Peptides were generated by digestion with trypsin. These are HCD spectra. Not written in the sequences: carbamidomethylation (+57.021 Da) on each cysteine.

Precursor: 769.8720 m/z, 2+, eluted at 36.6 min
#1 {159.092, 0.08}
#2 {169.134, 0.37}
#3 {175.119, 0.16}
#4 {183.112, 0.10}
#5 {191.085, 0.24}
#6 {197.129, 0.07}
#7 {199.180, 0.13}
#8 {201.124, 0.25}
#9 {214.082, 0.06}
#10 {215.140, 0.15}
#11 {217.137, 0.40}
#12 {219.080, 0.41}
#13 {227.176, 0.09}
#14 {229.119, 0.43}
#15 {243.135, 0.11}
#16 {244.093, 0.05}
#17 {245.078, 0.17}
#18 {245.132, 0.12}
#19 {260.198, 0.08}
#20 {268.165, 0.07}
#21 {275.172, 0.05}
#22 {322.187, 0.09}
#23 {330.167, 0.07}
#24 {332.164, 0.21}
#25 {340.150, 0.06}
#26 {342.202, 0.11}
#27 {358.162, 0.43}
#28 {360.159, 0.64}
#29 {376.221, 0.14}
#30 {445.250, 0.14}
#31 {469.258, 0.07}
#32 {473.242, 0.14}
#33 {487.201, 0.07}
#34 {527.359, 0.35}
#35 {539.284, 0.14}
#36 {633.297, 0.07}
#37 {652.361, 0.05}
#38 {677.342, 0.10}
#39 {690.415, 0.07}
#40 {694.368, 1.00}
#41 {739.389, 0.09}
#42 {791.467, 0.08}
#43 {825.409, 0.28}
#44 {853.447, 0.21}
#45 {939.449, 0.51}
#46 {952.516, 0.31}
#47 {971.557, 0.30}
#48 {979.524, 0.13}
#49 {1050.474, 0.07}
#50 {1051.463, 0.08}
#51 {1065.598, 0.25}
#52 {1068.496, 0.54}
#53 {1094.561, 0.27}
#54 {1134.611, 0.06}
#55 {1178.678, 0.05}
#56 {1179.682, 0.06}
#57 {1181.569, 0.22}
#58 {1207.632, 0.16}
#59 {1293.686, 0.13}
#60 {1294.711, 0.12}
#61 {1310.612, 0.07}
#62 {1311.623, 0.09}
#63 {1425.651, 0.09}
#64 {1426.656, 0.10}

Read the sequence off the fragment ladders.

Precursor neutral mass is 1537.729 Da (m/z 769.8720, charge state 2+).

We read the y series from the C-terminus, starting from water plus a proton (19.018):
y1 175.119: +156.101 = R
y2 322.187: +147.068 = F
y3 469.258: +147.071 = F
y5 694.368: +225.110 = a mass that would fit P + Q
y6 825.409: +131.041 = M
y7 939.449: +114.040 = N
y8 1068.496: +129.047 = E
y9 1181.569: +113.073 = L/I
y10 1310.612: +129.043 = E
y11 1425.651: +115.039 = D
Delta (MH+ - last y): 113.09 = L/I

b ladder, starting at 1.007 for a proton, read from the N-terminus:
b2 229.119: +228.112 = a mass that would fit D + L/I, or E + V, or M + P
b3 358.162: +129.043 = E

Together the steps give LDELENM[225.110 Da]FFR, with each open stretch written as its mass. Mass does not tell L from I, so L stands for either.

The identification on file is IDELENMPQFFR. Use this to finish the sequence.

225.110 Da is PQ, whose residues add up to 225.111.
Its calculated mass is 1537.724 Da, and the precursor gives 1537.729.

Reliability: 99%
Fragment matches: 694.37 (y5), 1068.50 (y8), 939.45 (y7), 358.16 (b3), 229.12 (b2), 825.41 (y6), 201.12 (a2), 1181.57 (y9), 175.12 (y1), 677.34 (y5-NH3), 1426.66 (y11 13C), 1425.65 (y11), 322.19 (y2), 1311.62 (y10 13C), 1051.46 (y8-NH3), 487.20 (internal-DELE), 469.26 (y3), 330.17 (a3), 1310.61 (y10), 1050.47 (y8-H2O), 340.15 (b3-H2O)
Looks chimeric with: LMDIIVNSLYTQK, 2+, precursor 769.42. Ions: 245.13 (b2), 275.17 (y2), 360.16 (b3), 376.22 (y3), 473.24 (b4), 539.28 (y4), 853.45 (y7), 952.52 (y8), 1065.60 (y9), 1178.68 (y10)